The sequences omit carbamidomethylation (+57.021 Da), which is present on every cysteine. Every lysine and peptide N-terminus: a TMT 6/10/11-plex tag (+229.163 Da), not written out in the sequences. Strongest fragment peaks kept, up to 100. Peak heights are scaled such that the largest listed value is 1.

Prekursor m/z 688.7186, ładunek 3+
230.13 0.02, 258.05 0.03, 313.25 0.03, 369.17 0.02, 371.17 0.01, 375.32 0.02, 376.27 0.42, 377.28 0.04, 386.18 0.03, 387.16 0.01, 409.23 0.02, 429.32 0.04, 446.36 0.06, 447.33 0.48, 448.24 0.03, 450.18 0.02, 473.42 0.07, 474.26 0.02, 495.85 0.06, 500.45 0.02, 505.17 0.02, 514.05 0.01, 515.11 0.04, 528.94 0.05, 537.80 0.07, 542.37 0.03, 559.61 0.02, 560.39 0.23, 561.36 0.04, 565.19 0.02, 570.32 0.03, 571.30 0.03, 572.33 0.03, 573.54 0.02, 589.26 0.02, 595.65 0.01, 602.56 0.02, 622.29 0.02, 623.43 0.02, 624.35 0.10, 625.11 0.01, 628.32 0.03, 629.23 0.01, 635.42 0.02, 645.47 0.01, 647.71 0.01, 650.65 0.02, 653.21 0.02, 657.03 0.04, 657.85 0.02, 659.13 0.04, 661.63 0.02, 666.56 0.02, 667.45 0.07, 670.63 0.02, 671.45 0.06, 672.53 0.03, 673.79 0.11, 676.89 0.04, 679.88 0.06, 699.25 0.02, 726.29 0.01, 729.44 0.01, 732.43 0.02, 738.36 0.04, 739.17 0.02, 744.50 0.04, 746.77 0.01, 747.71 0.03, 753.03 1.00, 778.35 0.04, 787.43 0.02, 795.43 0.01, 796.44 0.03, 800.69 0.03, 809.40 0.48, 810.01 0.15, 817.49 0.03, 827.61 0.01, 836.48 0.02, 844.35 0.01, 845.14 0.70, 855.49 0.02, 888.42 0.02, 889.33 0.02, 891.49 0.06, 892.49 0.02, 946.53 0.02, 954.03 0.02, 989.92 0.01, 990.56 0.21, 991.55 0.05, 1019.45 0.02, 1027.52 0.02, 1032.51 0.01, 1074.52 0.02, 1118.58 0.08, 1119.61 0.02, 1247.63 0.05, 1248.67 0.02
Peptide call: YQEQLVQEQELAK
Conf.: 0.99
Chemical formula: C86[13C]8H152N20[15N]2O29
Explained intensity: 69%
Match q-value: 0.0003
Neutral mass: 2063.134 Da
Identified fragments: 376.27 y1 | 377.28 y1 M+1 | 429.32 y2-H2O | 447.33 y2 | 448.24 y2 M+1 | 495.85 b6(2+) | 537.80 y7(2+) | 542.37 y3-H2O | 560.39 y3 | 561.36 y3 M+1 | 624.35 b8(2+) | 671.45 y4-H2O | 672.53 y4-H2O M+1 | 753.03 b10(2+) | 778.35 b4 | 809.40 b11(2+) | 817.49 y5 | 845.14 b12(2+) | 891.49 b5 | 892.49 b5 M+1 | 990.56 b6 | 991.55 b6 M+1 | 1074.52 y7 | 1118.58 b7 | 1119.61 b7 M+1 | 1247.63 b8 | 1248.67 b8 M+1

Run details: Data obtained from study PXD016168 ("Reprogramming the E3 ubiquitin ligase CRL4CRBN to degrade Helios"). This sample is of Homo sapiens origin. Sample conditions: run type: fraction series; strain: Jurkat; material: cells; health: T-cell acute lymphoblastic leukemia cell line; time: 4 hours; tmt channels: vehicle (DMSO) x3, ALV1 1 µM, ALV2 1 µM; fraction: 3. Digestion enzyme: trypsin. The measurements used Orbitrap Fusion Lumos as the mass spectrometer and CID for fragmentation. Expect fragment mass errors of up to 0.5 m/z.